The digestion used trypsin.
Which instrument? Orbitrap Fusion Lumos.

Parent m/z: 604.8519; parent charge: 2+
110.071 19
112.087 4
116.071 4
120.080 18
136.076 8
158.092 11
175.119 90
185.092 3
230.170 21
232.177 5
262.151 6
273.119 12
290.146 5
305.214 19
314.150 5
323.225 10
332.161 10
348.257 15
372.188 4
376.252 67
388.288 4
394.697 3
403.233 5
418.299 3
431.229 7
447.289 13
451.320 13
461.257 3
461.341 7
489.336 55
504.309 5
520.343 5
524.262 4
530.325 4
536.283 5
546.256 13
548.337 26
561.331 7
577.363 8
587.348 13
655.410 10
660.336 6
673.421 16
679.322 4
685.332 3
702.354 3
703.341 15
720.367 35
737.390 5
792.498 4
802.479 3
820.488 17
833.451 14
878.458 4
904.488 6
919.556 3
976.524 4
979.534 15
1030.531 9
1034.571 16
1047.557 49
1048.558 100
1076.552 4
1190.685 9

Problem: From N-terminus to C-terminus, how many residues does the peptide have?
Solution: Number of residues: 8.

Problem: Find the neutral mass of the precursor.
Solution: 1207.689 Da, which is the difference m/z − 1.00728 multiplied by 2.

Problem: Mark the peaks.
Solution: y1 (175.119), b1 (376.252), b2 (489.336), y6 (720.367), intact tag (305.214), F immonium (120.080), b5 (820.488), b4 (673.421), y6-NH3 (703.341), a1 (348.257), y7 (833.451), int PSFVD (546.256), y2-NH3 (273.119), y1-NH3 (158.092), int PSF (332.161), b4-H2O (655.410), a2 (461.341), int PSFV (431.229), y2 (290.146), int PSF-H2O (314.150), y4 (536.283), a5 (792.498), y3-NH3 (372.188), R-NH3 immonium (112.087), b6 (919.556), y6-H2O (702.354), int PS (185.092), b5-H2O (802.479)

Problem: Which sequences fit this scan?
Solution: (tmtpro)-AIPSFVDR
Est. probability: 0.99

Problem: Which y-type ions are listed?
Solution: y1, y2, y4, y6 and y7.

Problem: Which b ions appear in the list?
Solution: b1, b2, b4, b5 and b6.

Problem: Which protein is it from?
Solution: Ubiquitin carboxyl-terminal hydrolase 16 (Usp16, Q99LG0), residues 349 to 356.

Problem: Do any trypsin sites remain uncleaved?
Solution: Zero missed sites.